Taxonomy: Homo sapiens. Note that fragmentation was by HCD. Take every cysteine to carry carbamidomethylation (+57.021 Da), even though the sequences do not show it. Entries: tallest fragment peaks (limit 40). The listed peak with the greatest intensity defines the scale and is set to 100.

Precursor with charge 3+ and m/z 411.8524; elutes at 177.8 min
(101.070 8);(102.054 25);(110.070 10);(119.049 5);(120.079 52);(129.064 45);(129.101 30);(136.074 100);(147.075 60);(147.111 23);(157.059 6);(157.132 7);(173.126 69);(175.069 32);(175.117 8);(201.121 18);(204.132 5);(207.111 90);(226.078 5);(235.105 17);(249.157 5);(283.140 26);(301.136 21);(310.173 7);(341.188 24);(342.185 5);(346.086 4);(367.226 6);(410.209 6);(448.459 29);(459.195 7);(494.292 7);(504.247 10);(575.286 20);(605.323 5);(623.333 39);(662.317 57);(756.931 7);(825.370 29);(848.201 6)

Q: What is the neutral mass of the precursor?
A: 1232.535 Da, obtained as 3 × (m/z − 1.00728).

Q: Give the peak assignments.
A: 147.11 (y1 +K), 204.13 (y2 +G), 341.19 (y3 +H), 504.25 (y4 +Y), 575.29 (y5 +A), 662.32 (y6 +S), 825.37 (y7 +Y), 175.07 (b2 +SS), 129.10 (y1-H2O), 157.06 (b2-H2O), 147.08 (a2), 207.11 (int(SF-CO)), 235.11 (int(SF)), 459.20 (int(SAYH)), 110.07 (imm. H), 120.08 (imm. F), 136.07 (imm. Y)

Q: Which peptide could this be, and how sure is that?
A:
- SSSFYSAYHGK: 99%

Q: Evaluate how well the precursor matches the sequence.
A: We calculate m/z 411.8560, so the error is -8.8 ppm.

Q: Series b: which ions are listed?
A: b2.

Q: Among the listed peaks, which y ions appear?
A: y1, y2, y3, y4, y5, y6 and y7.